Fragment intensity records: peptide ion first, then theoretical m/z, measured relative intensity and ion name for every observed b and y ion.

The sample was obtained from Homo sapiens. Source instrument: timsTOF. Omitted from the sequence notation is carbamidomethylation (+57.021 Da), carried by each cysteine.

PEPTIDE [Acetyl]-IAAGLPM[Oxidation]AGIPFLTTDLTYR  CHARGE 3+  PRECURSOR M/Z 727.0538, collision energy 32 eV
(491.764 100)[y8++] (613.824 99)[y10++] (982.520 72)[y8+] (869.436 43)[y7+]
(768.389 42)[y6+] (667.341 41)[y5+] (1226.642 35)[y10+] (1050.565 31)[b11+]
(552.314 28)[y4+] (1129.589 24)[y9+] (734.396 19)[y13++] (439.230 15)[y3+]

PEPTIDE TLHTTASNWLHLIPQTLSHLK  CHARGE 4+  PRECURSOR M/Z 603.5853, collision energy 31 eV
(744.902 100)[b13++] (1036.615 69)[y9+] (484.288 60)[y4+] (397.256 56)[y3+]
(698.420 51)[y6+] (643.883 49)[y11++] (625.330 48)[b6+] (631.817 46)[b11++]
(923.531 45)[y8+] (352.198 41)[b3+] (826.405 38)[b8+] (597.372 35)[y5+]
(929.520 34)[y16++] (260.197 31)[y2+] (700.425 31)[y12++] (554.293 24)[b5+]
(1125.569 23)[b10+] (688.359 19)[b12++]

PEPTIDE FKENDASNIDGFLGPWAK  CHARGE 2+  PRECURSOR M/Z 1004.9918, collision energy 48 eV
(875.477 100)[y8+] (501.282 93)[y4+] (558.303 88)[y5+] (405.213 87)[b3+]
(634.283 87)[b5+] (818.456 82)[y7+] (792.352 80)[b7+] (705.320 73)[b6+]
(1191.528 72)[b11+] (1134.506 71)[b10+] (906.395 66)[b8+] (519.256 65)[b4+]
(671.388 46)[y6+] (1217.631 44)[y11+] (404.229 35)[y3+] (1304.663 22)[y12+]
(1103.588 10)[y10+]